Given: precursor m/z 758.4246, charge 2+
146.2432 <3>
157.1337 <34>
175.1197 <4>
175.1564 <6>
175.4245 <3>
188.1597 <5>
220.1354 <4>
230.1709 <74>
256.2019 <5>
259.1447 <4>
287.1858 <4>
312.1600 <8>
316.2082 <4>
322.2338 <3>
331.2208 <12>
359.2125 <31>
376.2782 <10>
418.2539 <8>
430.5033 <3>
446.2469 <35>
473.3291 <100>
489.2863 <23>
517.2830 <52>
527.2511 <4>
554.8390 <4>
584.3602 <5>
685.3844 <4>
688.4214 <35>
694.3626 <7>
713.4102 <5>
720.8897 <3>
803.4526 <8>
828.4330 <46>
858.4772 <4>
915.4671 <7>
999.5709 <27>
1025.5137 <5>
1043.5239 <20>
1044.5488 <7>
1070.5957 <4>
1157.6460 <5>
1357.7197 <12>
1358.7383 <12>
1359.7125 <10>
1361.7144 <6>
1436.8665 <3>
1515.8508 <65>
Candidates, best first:
1) [TMT6plex]-ESAPVN[Deamidated]SQPK[TMT6plex]: 0.99
Mods: a TMT 6/10/11-plex tag on the N-terminus, deamidation on N6 and a TMT 6/10/11-plex tag on K10 | Elemental formula: C60[13C]8H112N14[15N]2O22 | Theoretical neutral mass: 1514.8346 Da | Precursor mass error: +0.0 ppm | Explained intensity: 78% | Cleavages seen: 8 of 9 | Protein: Breast carcinoma-amplified sequence 1 homolog (Bcas1, Q80YN3) | Observed mass: 1514.835 Da | Residues the ladder does not order: P4-V5
Annotated peaks:
146.2432 <3> <unassigned>
157.1337 <34> <unassigned>
175.1197 <4> <unassigned>
175.1564 <6> <unassigned>
175.4245 <3> <unassigned>
188.1597 <5> <unassigned>
220.1354 <4> <unassigned>
230.1709 <74> <cleaved tag>
256.2019 <5> <unassigned>
259.1447 <4> <unassigned>
287.1858 <4> <unassigned>
312.1600 <8> <unassigned>
316.2082 <4> <unassigned>
322.2338 <3> <unassigned>
331.2208 <12> <a1+>
359.2125 <31> <b1+>
376.2782 <10> <y1+>
418.2539 <8> <a2+>
430.5033 <3> <unassigned>
446.2469 <35> <b2+>
473.3291 <100> <y2+>
489.2863 <23> <a3+>
517.2830 <52> <b3+>
527.2511 <4> <PVN[Deamidated]SQ internal>
554.8390 <4> <unassigned>
584.3602 <5> <y3-NH3+>
685.3844 <4> <unassigned>
688.4214 <35> <y4+>
694.3626 <7> <unassigned>
713.4102 <5> <b5+>
720.8897 <3> <unassigned>
803.4526 <8> <y5+>
828.4330 <46> <b6+>
858.4772 <4> <unassigned>
915.4671 <7> <b7+>
999.5709 <27> <y7+>
1025.5137 <5> <b8-H2O+>
1043.5239 <20> <b8+>
1044.5488 <7> <unassigned>
1070.5957 <4> <y8+>
1157.6460 <5> <y9+>
1357.7197 <12> <unassigned>
1358.7383 <12> <unassigned>
1359.7125 <10> <unassigned>
1361.7144 <6> <unassigned>
1436.8665 <3> <unassigned>
1515.8508 <65> <prec+>

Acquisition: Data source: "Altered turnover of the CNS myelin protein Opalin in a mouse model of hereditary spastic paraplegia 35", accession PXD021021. The sample was sourced from Mus musculus. Experimental condition: material: brain myelin; mixed conditions: wild type and FA2H knockout at 6, 13 and 17 months. Proteolysis was carried out with trypsin. Spectra from LTQ Orbitrap Velos. Charge deconvolution was applied to those fragments whose charge was readable.